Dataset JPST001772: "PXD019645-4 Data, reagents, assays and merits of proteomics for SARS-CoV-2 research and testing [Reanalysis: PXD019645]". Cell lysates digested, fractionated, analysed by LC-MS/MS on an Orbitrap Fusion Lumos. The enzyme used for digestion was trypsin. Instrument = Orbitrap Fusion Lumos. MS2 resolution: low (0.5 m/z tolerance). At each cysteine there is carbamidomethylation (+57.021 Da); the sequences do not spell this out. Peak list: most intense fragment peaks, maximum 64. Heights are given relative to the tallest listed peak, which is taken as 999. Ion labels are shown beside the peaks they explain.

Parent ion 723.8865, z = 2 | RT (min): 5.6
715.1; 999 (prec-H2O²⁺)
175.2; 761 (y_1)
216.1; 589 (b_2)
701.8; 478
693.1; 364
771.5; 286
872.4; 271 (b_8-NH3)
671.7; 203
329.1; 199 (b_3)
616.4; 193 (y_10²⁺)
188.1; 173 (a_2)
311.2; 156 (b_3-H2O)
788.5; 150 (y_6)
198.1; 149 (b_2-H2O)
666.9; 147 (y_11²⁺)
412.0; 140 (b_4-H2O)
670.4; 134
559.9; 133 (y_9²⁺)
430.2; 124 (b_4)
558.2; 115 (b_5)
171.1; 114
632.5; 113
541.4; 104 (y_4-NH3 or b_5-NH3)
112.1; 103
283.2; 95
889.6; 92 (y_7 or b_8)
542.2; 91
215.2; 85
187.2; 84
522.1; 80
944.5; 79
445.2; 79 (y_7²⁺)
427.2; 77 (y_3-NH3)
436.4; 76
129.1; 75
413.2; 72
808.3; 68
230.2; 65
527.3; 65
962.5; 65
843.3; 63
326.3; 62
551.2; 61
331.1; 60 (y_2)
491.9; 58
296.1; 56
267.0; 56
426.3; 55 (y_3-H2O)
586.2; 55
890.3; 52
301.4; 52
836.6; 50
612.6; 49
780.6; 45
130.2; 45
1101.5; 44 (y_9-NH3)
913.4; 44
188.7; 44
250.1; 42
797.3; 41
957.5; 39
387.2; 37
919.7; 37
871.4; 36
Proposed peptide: NTLTQTTENLRR, 99%
Mods: none; Theoretical neutral mass: 1445.7587 Da; Precursor mass error: -0.1 ppm; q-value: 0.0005